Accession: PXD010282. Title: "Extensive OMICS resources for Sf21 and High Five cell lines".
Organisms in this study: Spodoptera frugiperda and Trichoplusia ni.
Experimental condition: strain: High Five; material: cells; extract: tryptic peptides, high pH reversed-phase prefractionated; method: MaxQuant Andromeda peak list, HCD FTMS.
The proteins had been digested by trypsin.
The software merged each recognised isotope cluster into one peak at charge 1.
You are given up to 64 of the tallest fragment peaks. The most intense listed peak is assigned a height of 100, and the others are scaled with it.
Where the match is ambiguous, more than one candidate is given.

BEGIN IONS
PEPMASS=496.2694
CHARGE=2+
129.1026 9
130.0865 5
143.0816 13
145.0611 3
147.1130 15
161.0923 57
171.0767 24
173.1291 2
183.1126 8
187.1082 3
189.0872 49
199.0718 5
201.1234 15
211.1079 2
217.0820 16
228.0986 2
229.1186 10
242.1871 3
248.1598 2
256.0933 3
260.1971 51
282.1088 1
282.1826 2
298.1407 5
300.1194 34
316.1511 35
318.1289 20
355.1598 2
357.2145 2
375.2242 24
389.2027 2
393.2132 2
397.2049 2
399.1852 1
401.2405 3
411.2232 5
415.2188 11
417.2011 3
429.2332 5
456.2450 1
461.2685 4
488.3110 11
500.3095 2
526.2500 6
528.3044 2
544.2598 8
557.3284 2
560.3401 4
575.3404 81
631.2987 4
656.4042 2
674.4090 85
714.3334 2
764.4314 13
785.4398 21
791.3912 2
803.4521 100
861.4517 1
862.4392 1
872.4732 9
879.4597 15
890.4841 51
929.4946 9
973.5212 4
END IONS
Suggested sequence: TSEVSLDLK (confidence 0.99)
Formula: C42H74N10O17
Monoisotopic mass: 990.5233 Da
Error: +0.9 ppm
Intensity explained: 87%
Precursor neutral mass: 990.524 Da
Stretches of unproven order: none
Annotation: 129.1026 y1-H2O | 130.0865 y1-NH3 | 147.1130 y1 | 161.0923 a2 | 171.0767 b2-H2O | 173.1291 int SL-CO | 183.1126 int SL-H2O | 187.1082 int VS | 189.0872 b2 | 199.0718 int SE-H2O | 201.1234 int SL | 211.1079 int EV-H2O | 217.0820 int SE | 229.1186 int EV | 242.1871 y2-H2O | 260.1971 y2 | 298.1407 int SEV-H2O | 300.1194 b3-H2O | 316.1511 int SEV | 318.1289 b3 | 357.2145 y3-H2O | 375.2242 y3 | 389.2027 a4 | 399.1852 b4-H2O | 415.2188 int VSLD | 417.2011 b4 | 429.2332 int EVSL | 488.3110 y4 | 557.3284 y5-H2O | 575.3404 y5 | 656.4042 y6-H2O | 674.4090 y6 | 714.3334 b7-H2O | 785.4398 y7-H2O | 803.4521 y7 | 872.4732 y8-H2O | 890.4841 y8